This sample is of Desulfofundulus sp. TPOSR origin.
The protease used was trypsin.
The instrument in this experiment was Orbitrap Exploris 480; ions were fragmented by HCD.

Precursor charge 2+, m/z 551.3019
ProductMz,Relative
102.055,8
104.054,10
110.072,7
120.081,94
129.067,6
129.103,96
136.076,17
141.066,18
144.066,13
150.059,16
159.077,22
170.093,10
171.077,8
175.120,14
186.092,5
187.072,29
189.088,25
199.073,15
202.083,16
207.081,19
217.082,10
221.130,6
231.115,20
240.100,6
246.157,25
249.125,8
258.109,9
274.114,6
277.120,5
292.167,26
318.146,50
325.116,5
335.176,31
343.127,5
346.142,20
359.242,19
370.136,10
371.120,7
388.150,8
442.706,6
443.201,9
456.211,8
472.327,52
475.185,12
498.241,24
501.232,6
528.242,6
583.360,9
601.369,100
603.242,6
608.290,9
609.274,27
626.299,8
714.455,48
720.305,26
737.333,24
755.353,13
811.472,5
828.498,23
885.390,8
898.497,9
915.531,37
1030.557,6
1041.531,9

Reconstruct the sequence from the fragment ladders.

The precursor at m/z 551.3019 with charge 2+ has a neutral mass of 1100.589 Da.

y ladder, starting at 19.018 for water plus a proton, read from the C-terminus:
y1 175.120: +156.102 = R
y2 246.157: +71.037 = A
y3 359.242: +113.085 = L/I
y4 472.327: +113.085 = L/I
y5 601.369: +129.042 = E
y6 714.455: +113.086 = L/I
y7 828.498: +114.043 = N
y8 915.531: +87.033 = S
y9 1030.557: +115.026 = D
Going from the last y ion to the whole peptide (MH+): 71.04 = A

Beginning at a proton (1.007), read the b ions from the N-terminus:
b 187.072: +186.065 = a gap that could be W, or A + D, or E + G
b 388.150: +201.078 = a gap that could be N + S
b 501.232: +113.082 = L/I

Matched peptide: ADSNLELIAR. Calculated mass: 1100.583 Da. Telling L from I takes more than these masses.

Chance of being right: 99%
Annotated peaks:
E immonium	102.055
a2	159.077
y1	175.120
b2	187.072
y2	246.157
y3	359.242
b4-H2O	370.136
b4-NH3	371.120
b4	388.150
y4	472.327
b5	501.232
y5-H2O	583.360
y5	601.369
y6	714.455
y7-NH3	811.472
y7	828.498
y8-NH3	898.497
y8	915.531
y9	1030.557